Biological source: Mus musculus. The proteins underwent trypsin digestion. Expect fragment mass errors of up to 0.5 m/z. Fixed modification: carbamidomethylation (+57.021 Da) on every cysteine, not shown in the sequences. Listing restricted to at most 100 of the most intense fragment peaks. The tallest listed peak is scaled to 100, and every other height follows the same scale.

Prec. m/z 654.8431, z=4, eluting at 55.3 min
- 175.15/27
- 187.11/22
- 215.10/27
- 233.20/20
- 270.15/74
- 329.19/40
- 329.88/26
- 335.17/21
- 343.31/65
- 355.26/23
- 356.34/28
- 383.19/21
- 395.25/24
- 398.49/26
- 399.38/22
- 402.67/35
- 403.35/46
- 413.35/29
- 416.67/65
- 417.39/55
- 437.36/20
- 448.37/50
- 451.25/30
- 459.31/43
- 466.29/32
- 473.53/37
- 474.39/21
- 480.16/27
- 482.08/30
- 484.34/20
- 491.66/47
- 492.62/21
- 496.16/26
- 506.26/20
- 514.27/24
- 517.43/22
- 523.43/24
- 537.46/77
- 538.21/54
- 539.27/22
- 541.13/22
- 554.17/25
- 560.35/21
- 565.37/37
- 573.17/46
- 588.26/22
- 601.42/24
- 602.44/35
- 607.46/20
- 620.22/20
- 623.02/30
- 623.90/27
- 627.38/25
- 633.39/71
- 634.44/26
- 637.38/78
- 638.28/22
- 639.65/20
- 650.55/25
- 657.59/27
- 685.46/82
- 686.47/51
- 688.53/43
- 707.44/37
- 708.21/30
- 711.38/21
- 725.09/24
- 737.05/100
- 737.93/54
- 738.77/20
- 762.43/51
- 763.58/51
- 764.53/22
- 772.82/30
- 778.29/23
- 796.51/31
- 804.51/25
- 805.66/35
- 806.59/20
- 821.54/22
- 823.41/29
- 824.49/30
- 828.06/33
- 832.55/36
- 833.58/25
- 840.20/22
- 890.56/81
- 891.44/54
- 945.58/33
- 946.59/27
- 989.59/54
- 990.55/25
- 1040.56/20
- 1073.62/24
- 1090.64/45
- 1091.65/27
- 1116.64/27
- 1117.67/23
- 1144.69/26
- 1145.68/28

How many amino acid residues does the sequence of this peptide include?
Peptide length = 22 residues.

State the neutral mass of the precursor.
The neutral mass is 2615.343 Da, from (m/z − 1.00728) × 4.

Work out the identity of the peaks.
175.15: y1, 335.17: y2, 343.31: b5++, 448.37: y3, 451.25: b3, 459.31: y12+++, 473.53: b7++, 491.66: y13+++, 537.46: b8++, 633.39: y5, 634.44: y5 13C, 685.46: b5, 688.53: y12++, 707.44: b12++, 737.05: y13++, 762.43: y6, 772.82: y14++, 804.51: a6, 832.55: b6, 833.58: b6 13C, 890.56: y7, 891.44: y7 13C, 945.58: b7, 989.59: y8, 990.55: y8 13C, 1073.62: b8, 1090.64: y9, 1091.65: y9 13C, 1116.64: a9, 1144.69: b9

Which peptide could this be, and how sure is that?
FFRPHFLQAPGDLTVQEGKLCR
Confidence: confident, 99%

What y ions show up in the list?
y1, y2, y3, y5, y6, y7, y8, y9, y12, y13 and y14.

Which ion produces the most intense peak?
m/z: 737.05 | Ion: y13++ | Description: the last 13 residues (PGDLTVQEGKLCR), charge 2+